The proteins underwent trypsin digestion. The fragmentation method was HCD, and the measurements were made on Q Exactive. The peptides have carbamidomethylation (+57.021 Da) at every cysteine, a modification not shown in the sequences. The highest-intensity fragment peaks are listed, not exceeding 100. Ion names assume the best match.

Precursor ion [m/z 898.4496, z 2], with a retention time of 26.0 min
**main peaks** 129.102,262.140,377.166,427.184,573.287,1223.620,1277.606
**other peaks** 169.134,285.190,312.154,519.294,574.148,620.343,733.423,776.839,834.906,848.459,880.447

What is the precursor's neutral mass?
Taking the proton mass 1.00728 off the m/z and then multiplying by 2 gives 1794.885 Da.

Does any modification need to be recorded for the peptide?
No, none to report.

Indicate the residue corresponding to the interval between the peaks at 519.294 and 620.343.
The gap is 101.049, which matches threonine (T), residue mass 101.048.

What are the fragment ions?
m/z 573.29: y5
m/z 129.10: y1-H2O
m/z 262.14: y2
m/z 377.17: y3
m/z 1223.62: b11
m/z 427.18: int PVDD
m/z 1277.61: y11
m/z 848.46: b8
m/z 519.29: b5
m/z 733.42: b7
m/z 620.34: b6
m/z 312.15: int PVD
m/z 285.19: b3

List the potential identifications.
1. KGVSFTIDCSKPVDDK - firm, 99%

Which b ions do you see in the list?
b3, b5, b6, b7, b8 and b11.